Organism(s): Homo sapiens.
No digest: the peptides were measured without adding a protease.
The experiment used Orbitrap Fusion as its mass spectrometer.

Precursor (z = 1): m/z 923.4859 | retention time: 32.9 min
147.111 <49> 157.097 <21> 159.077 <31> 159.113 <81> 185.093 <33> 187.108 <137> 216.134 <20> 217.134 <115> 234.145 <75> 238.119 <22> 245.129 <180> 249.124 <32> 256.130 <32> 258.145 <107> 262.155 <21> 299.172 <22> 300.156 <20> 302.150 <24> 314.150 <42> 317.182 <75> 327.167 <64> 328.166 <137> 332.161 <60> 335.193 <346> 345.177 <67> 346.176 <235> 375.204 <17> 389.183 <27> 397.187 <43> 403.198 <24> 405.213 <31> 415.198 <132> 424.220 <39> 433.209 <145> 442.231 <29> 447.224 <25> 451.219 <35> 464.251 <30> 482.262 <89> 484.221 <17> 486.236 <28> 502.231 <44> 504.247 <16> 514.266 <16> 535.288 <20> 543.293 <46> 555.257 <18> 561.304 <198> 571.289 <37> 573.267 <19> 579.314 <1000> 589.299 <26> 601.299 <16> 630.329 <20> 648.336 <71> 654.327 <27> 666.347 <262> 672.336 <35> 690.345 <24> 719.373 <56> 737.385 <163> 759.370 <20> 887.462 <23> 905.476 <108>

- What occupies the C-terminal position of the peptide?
  K, that is, lysine.

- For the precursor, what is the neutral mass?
  Using (m/z − 1.00728) × 1, the mass is 922.479 Da.

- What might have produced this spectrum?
  SVASPFTSK - 99%

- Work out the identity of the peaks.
  - y1, 147.111
- int SP-CO, 157.097
- int AS, 159.077
- a2, 159.113
- int SP, 185.093
- b2, 187.108
- y2-H2O, 216.134
- int PF-CO, 217.134
- y2, 234.145
- int ASP-H2O, 238.119
- int PF, 245.129
- int FT, 249.124
- int ASP, 256.130
- b3, 258.145
- int SPF-H2O, 314.150
- y3-H2O, 317.182
- b4-H2O, 327.167
- int PFT-H2O, 328.166
- int SPF, 332.161
- y3, 335.193
- b4, 345.177
- int PFT, 346.176
- int ASPF, 403.198
- b5-H2O, 424.220
- int SPFT, 433.209
- b5, 442.231
- y4-H2O, 464.251
- y4, 482.262
- y5-H2O, 561.304
- b6-H2O, 571.289
- y5, 579.314
- b6, 589.299
- y6-H2O, 648.336
- y6, 666.347
- b7-H2O, 672.336
- b7, 690.345
- y7-H2O, 719.373
- y7, 737.385
- b8-H2O, 759.370
- prec-H2O, 905.476

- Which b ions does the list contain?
  b2, b3, b4, b5, b6 and b7.

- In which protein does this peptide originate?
  Polyamine-transporting ATPase 13A3 (ATP13A3, Q9H7F0), residues 906 to 914 (shared; other genes: 2).

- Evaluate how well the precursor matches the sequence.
  From the calculated m/z, 923.4833, an error of +2.8 ppm follows.

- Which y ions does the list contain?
  y1, y2, y3, y4, y5, y6 and y7.